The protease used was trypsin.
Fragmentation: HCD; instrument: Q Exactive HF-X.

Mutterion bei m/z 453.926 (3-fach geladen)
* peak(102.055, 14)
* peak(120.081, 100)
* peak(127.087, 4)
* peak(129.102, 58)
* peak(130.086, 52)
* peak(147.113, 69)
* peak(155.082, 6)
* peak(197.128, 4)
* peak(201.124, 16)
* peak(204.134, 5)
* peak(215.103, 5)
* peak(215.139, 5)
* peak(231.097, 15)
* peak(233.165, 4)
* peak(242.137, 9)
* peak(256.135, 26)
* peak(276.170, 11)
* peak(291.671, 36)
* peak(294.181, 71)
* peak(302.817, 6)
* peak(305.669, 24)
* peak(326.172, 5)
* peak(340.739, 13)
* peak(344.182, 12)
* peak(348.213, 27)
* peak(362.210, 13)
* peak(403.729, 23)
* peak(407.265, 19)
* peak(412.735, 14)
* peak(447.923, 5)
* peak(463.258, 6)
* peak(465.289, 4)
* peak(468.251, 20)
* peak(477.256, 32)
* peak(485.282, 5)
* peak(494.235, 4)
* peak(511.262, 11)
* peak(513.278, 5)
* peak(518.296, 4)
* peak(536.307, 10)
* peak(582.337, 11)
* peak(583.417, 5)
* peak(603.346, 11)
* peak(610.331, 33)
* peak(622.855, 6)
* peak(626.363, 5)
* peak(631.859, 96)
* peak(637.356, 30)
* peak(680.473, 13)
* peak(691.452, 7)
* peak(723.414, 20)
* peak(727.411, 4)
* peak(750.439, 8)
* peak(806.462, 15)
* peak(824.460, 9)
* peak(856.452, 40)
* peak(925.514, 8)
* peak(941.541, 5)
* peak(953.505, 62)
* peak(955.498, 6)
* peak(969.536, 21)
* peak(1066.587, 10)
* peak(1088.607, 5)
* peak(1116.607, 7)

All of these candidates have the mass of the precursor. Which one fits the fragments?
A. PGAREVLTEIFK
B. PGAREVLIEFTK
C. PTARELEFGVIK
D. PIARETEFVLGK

The answer is PGAREVLTEIFK, option A.

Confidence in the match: 99%
Fragment annotation:
147.113,y1 +K
294.181,y2 +F
407.265,y3 +I
204.134,y3++
536.307,y4 +E
637.356,y5 +T
750.439,y6 +L
603.346,y10++
631.859,y11++ +G
155.082,b2 +PG
511.262,b5 +ARE
256.135,b5++
610.331,b6 +V
305.669,b6++
723.414,b7 +L
362.210,b7++
824.460,b8 +T
412.735,b8++
953.505,b9 +E
477.256,b9++
1066.587,b10 +I
129.102,y1-H2O
130.086,y1-NH3
276.170,y2-H2O
518.296,y4-H2O
622.855,y11-H2O++
494.235,b5-NH3
403.729,b8-H2O++
468.251,b9-H2O++
127.087,a2
582.337,a6
925.514,a9
447.923,parent-H2O+++
197.128,LT-H2O internal
215.139,LT internal
231.097,TE internal
326.172,LTE-H2O internal
344.182,LTE internal
102.055,E immonium
120.081,F immonium